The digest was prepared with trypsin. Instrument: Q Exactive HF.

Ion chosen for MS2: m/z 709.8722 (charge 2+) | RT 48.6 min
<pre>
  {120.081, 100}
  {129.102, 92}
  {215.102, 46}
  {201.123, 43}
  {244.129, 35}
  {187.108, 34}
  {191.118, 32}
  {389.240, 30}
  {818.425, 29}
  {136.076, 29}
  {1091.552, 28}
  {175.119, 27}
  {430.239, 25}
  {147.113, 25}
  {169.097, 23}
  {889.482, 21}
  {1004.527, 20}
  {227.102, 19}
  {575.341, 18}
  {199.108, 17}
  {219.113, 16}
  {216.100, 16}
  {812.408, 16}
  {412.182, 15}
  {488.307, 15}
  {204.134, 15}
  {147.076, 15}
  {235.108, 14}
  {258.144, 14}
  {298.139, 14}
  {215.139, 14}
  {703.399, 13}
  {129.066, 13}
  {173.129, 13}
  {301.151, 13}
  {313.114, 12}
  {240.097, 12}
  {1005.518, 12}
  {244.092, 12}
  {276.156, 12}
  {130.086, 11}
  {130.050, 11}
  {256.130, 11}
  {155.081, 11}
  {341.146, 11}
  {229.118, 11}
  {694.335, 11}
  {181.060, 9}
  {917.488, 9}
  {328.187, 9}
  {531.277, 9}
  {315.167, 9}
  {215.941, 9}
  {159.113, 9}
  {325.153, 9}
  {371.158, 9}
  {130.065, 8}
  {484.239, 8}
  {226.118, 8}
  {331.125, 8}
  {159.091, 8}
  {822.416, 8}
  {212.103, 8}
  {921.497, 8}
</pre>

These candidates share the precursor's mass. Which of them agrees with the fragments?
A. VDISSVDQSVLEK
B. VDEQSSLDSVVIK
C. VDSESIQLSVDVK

VDISSVDQSVLEK, labeled A.

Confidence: 99%
Assignments:
y_1-H2O: 129.102
y_1-NH3: 130.086
y_1: 147.113
a_2: 187.108
b_2: 215.102
y_2-H2O: 258.144
y_2: 276.156
internal DQS-H2O: 313.114
internal QSV: 315.167
b_3: 328.187
internal DQS: 331.125
y_3: 389.240
b_5-H2O: 484.239
y_4: 488.307
y_5: 575.341
y_6: 703.399
y_7: 818.425
y_8: 917.488
y_9: 1004.527
y_10: 1091.552